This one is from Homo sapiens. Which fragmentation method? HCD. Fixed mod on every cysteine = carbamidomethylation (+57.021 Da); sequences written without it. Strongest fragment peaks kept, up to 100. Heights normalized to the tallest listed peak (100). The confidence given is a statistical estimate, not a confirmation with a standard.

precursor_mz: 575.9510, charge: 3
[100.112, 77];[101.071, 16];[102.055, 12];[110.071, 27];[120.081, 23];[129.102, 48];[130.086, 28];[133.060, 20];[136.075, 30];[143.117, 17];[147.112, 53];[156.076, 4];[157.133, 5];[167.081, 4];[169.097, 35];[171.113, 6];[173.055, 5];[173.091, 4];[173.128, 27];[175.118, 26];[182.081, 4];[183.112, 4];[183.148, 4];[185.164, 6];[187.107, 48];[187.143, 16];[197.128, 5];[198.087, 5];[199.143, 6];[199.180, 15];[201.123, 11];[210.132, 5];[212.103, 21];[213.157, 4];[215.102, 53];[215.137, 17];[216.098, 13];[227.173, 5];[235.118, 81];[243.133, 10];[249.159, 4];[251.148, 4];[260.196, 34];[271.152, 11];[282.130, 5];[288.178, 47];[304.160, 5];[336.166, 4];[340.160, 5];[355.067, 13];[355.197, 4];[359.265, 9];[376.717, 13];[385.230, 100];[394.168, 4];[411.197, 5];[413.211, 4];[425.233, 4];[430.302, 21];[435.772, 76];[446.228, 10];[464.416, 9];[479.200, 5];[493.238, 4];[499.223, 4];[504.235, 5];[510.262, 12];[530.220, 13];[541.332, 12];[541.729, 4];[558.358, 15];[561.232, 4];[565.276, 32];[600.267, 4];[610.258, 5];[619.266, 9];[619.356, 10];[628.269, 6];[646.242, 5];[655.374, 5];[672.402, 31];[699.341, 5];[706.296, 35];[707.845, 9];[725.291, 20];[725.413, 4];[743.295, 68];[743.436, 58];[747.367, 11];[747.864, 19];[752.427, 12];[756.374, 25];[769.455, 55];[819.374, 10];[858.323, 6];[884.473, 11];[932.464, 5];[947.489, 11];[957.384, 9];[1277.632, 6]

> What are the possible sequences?
- VDPHTYEDPNQAVLK | 0.99

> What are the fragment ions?
101.071 (imm. Q) | 102.055 (imm. E) | 110.071 (imm. H) | 129.102 (y1-H2O) | 130.086 (y1-NH3) | 136.075 (imm. Y) | 147.112 (y1) | 187.107 (a2) | 215.102 (b2) | 260.196 (y2) | 336.166 (int(PHT)) | 340.160 (int(PNQ)) | 359.265 (y3) | 376.717 (y7-NH3++) | 385.230 (y7++) | 411.197 (int(PNQA)) | 413.211 (int(NQAV)) | 430.302 (y4) | 479.200 (b8++) | 510.262 (int(PNQAV)) | 541.332 (y5-NH3) | 558.358 (y5) | 628.269 (int(PHTYE)) | 655.374 (y6-NH3) | 672.402 (y6) | 699.341 (y12-NH3++) | 707.845 (y12++) | 743.295 (int(PHTYED)) | 747.367 (y13-H2O++) | 747.864 (y13-NH3++) | 752.427 (y7-NH3) | 756.374 (y13++) | 769.455 (y7) | 884.473 (y8) | 957.384 (b8) | 1277.632 (y11)

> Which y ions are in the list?
y1, y2, y3, y4, y5, y6, y7, y8, y11, y12 and y13.

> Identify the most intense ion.
Ion: y7++. m/z: 385.230. Corresponds to the last 7 residues (PNQAVLK), charge 2+.